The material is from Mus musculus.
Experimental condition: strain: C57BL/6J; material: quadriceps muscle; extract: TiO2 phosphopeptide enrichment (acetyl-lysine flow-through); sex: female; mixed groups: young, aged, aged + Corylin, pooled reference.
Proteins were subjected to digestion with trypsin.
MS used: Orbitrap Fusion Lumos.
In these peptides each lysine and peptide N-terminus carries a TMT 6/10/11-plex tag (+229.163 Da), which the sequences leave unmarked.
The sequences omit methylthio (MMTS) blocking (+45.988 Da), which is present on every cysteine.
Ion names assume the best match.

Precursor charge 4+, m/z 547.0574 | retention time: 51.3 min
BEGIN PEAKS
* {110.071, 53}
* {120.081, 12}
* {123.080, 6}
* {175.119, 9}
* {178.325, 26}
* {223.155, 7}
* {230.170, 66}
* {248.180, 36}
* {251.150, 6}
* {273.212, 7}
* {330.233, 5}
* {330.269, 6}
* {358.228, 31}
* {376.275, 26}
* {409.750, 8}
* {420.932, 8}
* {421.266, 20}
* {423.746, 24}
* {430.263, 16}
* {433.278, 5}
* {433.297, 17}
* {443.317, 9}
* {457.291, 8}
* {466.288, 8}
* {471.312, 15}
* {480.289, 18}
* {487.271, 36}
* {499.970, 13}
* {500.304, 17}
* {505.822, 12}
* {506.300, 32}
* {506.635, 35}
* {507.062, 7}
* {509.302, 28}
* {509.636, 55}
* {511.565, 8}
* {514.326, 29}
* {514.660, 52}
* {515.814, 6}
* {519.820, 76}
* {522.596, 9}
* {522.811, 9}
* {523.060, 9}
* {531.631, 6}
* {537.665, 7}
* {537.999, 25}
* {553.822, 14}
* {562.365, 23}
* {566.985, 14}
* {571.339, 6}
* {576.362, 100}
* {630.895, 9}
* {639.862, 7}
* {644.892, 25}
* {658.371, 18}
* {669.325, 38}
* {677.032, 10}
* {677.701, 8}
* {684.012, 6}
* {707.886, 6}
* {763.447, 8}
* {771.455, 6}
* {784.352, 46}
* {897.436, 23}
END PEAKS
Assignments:
376.28 → y1 +K
433.30 → y2 +G
669.33 → y4 +CS
784.35 → y5 +D
897.44 → y6 +L
566.99 → y11(3+)
358.23 → b1 +Q
487.27 → b2 +E
519.82 → b5(2+) +PPK
576.36 → b6(2+) +I
644.89 → b7(2+) +H
430.26 → b7(3+)
506.30 → b9(3+) +LD
330.23 → a1
223.16 → internal-IH-CO
251.15 → internal-IH
110.07 → H immonium
230.17 → whole tag
506.64 → b9(3+) M+1
Possible sequences:
- QEPPKIHLDCSGK, probability 99%
PTMs: only the fixed ones
Intensity explained: 51%
Bonds covered: 9 of 12
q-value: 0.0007
Organism: Mus musculus
Neutral mass: 2184.200 Da